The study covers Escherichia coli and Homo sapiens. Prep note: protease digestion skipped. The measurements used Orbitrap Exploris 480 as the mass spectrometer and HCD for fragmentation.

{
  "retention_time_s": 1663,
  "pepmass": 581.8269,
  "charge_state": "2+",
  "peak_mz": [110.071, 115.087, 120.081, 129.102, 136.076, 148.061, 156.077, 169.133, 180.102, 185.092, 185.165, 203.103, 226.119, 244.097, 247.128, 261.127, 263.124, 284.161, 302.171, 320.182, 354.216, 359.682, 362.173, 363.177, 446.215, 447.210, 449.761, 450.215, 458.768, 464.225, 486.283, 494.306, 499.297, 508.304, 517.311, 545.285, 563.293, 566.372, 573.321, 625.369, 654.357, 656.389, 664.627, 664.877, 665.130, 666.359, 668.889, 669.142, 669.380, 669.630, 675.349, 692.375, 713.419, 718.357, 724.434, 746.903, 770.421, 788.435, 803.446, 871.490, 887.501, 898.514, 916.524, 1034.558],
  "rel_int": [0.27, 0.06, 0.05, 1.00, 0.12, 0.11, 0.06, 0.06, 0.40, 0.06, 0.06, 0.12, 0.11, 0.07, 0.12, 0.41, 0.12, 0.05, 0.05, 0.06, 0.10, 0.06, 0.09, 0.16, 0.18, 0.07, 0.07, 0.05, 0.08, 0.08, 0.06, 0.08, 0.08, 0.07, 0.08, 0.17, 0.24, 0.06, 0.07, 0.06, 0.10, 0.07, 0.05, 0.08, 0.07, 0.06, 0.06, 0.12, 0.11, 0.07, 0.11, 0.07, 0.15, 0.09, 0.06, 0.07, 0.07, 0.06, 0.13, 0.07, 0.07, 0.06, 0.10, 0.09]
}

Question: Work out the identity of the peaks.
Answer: y1+ +E = 148.061 | y2+ +V = 247.128 | y6+ = 713.419 | y8+ +GT = 871.490 | y9+ +Y = 1034.558 | b6+ = 675.349 | b7+ +K = 803.446 | b8+ +L = 916.524 | b8++ = 458.768 | b9++ +V = 508.304 | b8-H2O+ = 898.514 | b8-H2O++ = 449.761 | b9-H2O++ = 499.297 | p-NH3++ = 573.321 | imm. Y = 136.076

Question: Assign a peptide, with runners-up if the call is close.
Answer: KYGTPQKLVE
Confidence: 0.99
Alternative assignments: none